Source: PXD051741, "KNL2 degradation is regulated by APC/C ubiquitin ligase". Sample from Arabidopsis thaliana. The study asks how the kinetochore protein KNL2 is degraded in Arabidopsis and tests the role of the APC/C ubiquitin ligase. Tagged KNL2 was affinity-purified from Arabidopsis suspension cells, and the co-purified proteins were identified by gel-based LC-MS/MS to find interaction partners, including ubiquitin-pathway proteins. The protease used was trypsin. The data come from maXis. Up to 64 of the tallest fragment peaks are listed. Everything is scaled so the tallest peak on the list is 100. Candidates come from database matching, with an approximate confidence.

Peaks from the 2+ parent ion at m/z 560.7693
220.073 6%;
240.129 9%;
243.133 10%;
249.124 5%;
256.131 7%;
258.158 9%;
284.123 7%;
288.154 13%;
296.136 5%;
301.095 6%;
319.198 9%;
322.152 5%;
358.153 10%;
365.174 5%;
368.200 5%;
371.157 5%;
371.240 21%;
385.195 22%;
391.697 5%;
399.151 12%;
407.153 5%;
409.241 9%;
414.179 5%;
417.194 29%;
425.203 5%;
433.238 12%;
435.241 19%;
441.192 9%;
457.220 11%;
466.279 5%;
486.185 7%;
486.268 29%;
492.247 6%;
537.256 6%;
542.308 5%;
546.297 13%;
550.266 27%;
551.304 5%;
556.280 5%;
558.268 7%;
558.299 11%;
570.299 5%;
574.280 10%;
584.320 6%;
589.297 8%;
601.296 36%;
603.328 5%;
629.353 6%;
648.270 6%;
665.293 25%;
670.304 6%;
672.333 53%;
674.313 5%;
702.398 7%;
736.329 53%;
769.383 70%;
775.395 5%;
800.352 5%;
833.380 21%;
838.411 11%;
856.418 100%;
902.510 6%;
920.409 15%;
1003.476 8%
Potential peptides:
- TVSPADDIM(+15.99)R (prob. 99%)
Modified residues: oxidation on M9
Calculated monoisotopic mass: 1119.5230 Da
Precursor error: +0.9 ppm
Matched intensity: 66%
Cleavages seen: 7 of 9
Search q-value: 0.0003
Neutral mass: 1119.524 Da
Residues whose order the peaks leave open: T1-V2, M9-R10
Ion assignments:
220.073 6% unassigned;
240.129 9% unassigned;
243.133 10% unassigned;
249.124 5% unassigned;
256.131 7% unassigned;
258.158 9% y2-64;
284.123 7% PAD internal;
288.154 13% b3;
296.136 5% unassigned;
301.095 6% unassigned;
319.198 9% unassigned;
322.152 5% y2;
358.153 10% unassigned;
365.174 5% unassigned;
368.200 5% unassigned;
371.157 5% SPAD internal;
371.240 21% y3-64;
385.195 22% y7-64^2+;
391.697 5% unassigned;
399.151 12% PADD internal;
407.153 5% unassigned;
409.241 9% unassigned;
414.179 5% unassigned;
417.194 29% y7^2+;
425.203 5% unassigned;
433.238 12% unassigned;
435.241 19% y3;
441.192 9% unassigned;
457.220 11% unassigned;
466.279 5% unassigned;
486.185 7% unassigned;
486.268 29% y4-64;
492.247 6% unassigned;
537.256 6% unassigned;
542.308 5% unassigned;
546.297 13% unassigned;
550.266 27% y4;
551.304 5% unassigned;
556.280 5% unassigned;
558.268 7% unassigned;
558.299 11% unassigned;
570.299 5% unassigned;
574.280 10% unassigned;
584.320 6% unassigned;
589.297 8% unassigned;
601.296 36% y5-64;
603.328 5% unassigned;
629.353 6% unassigned;
648.270 6% y5-17;
665.293 25% y5;
670.304 6% unassigned;
672.333 53% y6-64;
674.313 5% unassigned;
702.398 7% unassigned;
736.329 53% y6;
769.383 70% y7-64;
775.395 5% unassigned;
800.352 5% unassigned;
833.380 21% y7;
838.411 11% unassigned;
856.418 100% y8-64;
902.510 6% unassigned;
920.409 15% y8;
1003.476 8% unassigned